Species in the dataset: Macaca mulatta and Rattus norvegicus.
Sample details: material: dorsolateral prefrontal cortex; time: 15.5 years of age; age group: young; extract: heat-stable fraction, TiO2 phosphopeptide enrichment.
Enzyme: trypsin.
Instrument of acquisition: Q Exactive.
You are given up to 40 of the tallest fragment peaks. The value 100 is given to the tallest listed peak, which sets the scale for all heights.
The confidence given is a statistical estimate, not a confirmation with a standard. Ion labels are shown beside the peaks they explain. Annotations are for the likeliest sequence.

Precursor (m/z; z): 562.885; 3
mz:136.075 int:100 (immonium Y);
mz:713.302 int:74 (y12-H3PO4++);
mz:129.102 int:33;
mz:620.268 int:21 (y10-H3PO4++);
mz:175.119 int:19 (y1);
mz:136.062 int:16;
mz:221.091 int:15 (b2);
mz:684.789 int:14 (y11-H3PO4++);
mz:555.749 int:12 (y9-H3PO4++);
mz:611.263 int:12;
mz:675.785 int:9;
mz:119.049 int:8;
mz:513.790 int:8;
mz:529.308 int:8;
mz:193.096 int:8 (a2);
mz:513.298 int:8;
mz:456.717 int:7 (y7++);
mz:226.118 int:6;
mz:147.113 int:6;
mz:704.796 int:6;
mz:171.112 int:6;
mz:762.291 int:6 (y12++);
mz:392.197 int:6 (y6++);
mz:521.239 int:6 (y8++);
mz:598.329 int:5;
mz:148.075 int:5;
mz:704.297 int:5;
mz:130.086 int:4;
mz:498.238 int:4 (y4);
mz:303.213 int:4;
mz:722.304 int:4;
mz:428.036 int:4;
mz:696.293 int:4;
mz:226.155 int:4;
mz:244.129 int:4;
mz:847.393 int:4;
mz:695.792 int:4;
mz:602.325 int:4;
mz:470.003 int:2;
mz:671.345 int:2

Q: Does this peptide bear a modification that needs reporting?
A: Yes, report phosphorylation on S5.

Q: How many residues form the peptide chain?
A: Residue count: 13.

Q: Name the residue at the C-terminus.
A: R, arginine.

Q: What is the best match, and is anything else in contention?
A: YGEES[Phospho]EEERGHER
Chance of being right: 99%
Runners-up: -

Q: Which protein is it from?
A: Secretogranin-1 (CHGB, A0A5F8A667, Macaca mulatta), residues 454 to 466; the same sequence is also encoded elsewhere (other genes: 1).

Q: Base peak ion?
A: The ion immonium Y gives the peak at m/z 136.075; it corresponds to the immonium ion of tyrosine.

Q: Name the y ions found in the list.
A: y1, y4, y6, y7, y8 and y12.

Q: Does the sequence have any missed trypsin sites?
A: The count is 1, after R9.